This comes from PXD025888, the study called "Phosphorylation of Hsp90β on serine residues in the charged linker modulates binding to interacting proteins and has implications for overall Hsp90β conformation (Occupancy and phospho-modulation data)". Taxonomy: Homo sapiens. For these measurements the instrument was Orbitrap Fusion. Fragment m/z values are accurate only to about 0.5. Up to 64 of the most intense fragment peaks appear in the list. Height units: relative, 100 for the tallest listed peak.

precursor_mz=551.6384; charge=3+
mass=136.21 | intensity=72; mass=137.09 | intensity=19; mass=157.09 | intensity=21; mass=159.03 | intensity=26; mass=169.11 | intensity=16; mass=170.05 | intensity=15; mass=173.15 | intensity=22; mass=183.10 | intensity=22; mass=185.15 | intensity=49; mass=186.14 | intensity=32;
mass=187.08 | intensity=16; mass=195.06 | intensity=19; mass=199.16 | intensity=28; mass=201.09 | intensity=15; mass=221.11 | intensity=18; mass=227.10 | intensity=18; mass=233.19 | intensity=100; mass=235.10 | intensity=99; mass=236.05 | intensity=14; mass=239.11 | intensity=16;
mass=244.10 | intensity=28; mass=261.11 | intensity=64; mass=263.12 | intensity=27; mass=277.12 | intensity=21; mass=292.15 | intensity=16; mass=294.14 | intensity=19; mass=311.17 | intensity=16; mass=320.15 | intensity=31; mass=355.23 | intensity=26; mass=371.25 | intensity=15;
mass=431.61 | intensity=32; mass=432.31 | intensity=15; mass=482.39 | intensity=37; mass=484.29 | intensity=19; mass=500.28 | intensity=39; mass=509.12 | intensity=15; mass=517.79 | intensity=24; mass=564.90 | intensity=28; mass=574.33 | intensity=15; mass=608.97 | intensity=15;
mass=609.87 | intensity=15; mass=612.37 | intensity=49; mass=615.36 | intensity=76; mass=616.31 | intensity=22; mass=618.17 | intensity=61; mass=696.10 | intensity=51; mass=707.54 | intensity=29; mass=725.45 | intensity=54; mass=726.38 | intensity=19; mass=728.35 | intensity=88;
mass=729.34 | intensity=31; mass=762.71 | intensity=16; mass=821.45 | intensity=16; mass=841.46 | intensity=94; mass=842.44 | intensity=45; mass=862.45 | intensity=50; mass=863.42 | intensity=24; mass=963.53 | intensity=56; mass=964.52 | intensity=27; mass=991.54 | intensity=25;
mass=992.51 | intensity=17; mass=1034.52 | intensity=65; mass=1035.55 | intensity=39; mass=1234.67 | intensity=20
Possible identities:
1. VYGVSLATHLQELGR[+10.0083] (near certain, 99%)
Mods: a heavy SILAC label on R15
Molecular formula: C67[13C]6H119N17[15N]4O22
Error: +0.8 ppm
Intensity explained: 46%
Bond coverage: 12 of 14
Measured neutral mass: 1651.893 Da
Stretches of unproven order: V1-Y2, L13-G14
Peak assignments: 136.21 = Imm-Y; 185.15 = y1; 235.10 = a2; 263.12 = b2; 292.15 = a3; 320.15 = b3; 355.23 = y3; 431.61 = y7^2; 482.39 = y8^2; 484.29 = y4; 517.79 = y9^2; 574.33 = y10^2; 608.97 = y11-H2O^2; 612.37 = y5; 618.17 = y11^2; 696.10 = y13^2; 725.45 = y6; 726.38 = y6 M+1; 862.45 = y7; 863.42 = y7 M+1; 963.53 = y8; 964.52 = y8 M+1; 1034.52 = y9; 1035.55 = y9 M+1; 1234.67 = y11